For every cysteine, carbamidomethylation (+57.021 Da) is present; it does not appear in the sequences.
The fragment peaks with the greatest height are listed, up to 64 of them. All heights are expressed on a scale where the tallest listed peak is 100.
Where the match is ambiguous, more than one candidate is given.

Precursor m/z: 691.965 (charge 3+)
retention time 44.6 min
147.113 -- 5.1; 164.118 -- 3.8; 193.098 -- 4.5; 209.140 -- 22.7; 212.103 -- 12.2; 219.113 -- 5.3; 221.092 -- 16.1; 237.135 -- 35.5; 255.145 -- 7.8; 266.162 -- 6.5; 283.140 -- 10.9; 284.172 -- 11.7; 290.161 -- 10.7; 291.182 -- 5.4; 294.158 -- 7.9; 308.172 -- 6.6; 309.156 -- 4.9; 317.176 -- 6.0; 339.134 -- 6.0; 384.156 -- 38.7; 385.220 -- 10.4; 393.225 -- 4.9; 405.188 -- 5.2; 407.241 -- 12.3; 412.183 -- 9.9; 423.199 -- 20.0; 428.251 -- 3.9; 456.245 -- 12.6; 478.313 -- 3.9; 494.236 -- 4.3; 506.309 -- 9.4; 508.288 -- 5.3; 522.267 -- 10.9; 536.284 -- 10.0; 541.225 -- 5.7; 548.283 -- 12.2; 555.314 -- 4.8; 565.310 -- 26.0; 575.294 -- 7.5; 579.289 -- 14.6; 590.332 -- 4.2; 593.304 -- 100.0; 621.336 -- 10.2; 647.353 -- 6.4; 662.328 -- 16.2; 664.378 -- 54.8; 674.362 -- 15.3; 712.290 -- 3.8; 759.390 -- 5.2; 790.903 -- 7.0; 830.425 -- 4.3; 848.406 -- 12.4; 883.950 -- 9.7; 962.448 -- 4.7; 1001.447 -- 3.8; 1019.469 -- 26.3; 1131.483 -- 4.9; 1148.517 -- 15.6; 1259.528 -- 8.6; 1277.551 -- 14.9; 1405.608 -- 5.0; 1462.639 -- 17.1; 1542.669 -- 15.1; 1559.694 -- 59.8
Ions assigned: y1 +K (147.113); y2 +H (284.172); y3 +T (385.220); y4 +Y (548.283); y5 +N (662.328); y6 +W (848.406); y7 +N (962.448); y8 +G (1019.469); y9 +E (1148.517); y10 +E (1277.551); y12 +GA (1405.608); y13 +G (1462.639); y14 +P (1559.694); b2 +YG (221.092); b3 +Y (384.156); y2-H2O (266.162); y9-NH3 (1131.483); y14-NH3 (1542.669); a2 (193.098); internal-PGG (212.103); internal-PGGA (283.140); internal-PGGAE (412.183); internal-PGGAEE (541.225)
Proposed sequence: YGYMPGGAEEGNWNYTHK (0.99)
Chemical formula: C93H124N24O29S; Calculated mass: 2072.8687 Da; Cleavages seen: 15 of 17; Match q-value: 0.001; Precursor neutral mass: 2072.873 Da; Termini: one end was not made by the enzyme; Order not shown by the fragments: Y1-G2, G7-A8

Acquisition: Sample details: organism: Treponema phagedenis; material: cell pellet. Proteolysis was carried out with trypsin. Instrument = Q Exactive.